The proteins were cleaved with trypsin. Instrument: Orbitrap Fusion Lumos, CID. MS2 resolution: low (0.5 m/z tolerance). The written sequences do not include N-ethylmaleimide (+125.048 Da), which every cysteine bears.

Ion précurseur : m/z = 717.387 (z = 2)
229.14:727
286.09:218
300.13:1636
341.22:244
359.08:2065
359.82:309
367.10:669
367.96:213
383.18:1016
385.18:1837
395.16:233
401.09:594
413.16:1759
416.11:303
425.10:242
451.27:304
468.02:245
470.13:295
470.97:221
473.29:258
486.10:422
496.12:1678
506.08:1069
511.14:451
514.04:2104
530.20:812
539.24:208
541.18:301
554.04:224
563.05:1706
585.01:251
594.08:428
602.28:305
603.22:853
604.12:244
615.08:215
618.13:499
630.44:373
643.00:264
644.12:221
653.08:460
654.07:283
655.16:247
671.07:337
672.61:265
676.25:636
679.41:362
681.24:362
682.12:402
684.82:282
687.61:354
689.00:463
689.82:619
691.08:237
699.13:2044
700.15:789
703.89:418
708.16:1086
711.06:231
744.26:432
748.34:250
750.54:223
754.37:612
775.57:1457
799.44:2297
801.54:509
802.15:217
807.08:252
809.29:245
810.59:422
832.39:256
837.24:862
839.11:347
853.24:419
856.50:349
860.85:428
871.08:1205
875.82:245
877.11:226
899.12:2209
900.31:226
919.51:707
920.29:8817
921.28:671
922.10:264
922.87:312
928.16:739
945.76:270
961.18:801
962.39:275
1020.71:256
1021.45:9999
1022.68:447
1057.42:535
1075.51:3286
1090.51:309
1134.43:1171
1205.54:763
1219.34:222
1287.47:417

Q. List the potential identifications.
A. LDAITPFIGFPDK (confident, 99%)

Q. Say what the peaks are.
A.
mz,ion
359.08,y3 +PDK
506.08,y4 +F
563.05,y5 +G
676.25,y6 +I
920.29,y8 +PF
1021.45,y9 +T
1134.43,y10 +I
1205.54,y11 +A
603.22,y11(2+)
300.13,b3 +LDA
413.16,b4 +I
514.04,b5 +T
1075.51,b10
1287.47,b12 +PD
395.16,b4-18
496.12,b5-18
1057.42,b10-18
385.18,a4
486.10,a5
708.16,p-18(2+)
921.28,y8+i

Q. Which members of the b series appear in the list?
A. b3, b4, b5, b10 and b12.

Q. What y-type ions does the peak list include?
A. y3, y4, y5, y6, y8, y9, y10 and y11.